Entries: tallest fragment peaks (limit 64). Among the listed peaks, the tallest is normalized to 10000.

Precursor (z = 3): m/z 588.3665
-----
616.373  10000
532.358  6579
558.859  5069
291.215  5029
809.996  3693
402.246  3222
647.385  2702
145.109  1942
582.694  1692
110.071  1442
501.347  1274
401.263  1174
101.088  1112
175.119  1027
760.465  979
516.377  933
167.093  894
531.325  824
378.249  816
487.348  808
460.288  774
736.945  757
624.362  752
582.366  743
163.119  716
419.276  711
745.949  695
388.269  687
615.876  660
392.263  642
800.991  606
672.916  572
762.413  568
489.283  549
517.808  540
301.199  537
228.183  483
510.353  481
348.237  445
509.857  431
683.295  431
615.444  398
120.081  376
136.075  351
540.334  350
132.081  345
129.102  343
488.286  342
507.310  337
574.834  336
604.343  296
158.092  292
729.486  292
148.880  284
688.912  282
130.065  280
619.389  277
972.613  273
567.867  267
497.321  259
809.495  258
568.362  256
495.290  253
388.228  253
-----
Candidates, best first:
#1 [iTRAQ4plex]-VK[iTRAQ4plex]VNK[iTRAQ4plex]DDIQK[iTRAQ4plex] - 0.99
Molecular formula: C67[13C]12H139N19[15N]4O21
Calculated mass: 1762.0800 Da
Precursor mass error: -1.3 ppm
Protein match: Myosin-9 (MYH9, P35579)
Position in protein: 65-74
Protein's organism: Homo sapiens
Observed mass: 1762.078 Da
Order not shown by the fragments: none
Annotation: b7(2+) (616.373), y3 (532.358), b6(2+) (558.859), y1 (291.215), y2-NH3 (402.246), y4 (647.385), whole tag (145.109), precursor-NH3(3+) (582.694), b5(2+) (501.347), y2-H2O (401.263), y9(2+) (760.465), b2 (516.377), b9(2+) (736.945), y8(2+) (624.362), precursor-H2O(3+) (582.366), y2 (419.276), b8(2+) (672.916), y5 (762.413), y6(2+) (517.808), b3 (615.444), y9(3+) (507.310), y7(2+) (574.834), b4 (729.486)

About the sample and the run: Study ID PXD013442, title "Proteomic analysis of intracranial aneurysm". The specimen is from Homo sapiens. Experimental condition: material: brain vessel tissue; groups in itraq mix: control and three intracranial aneurysm subgroups (pooled). The protein sample was treated with trypsin for digestion. Instrument: LTQ Orbitrap (fragmentation by HCD).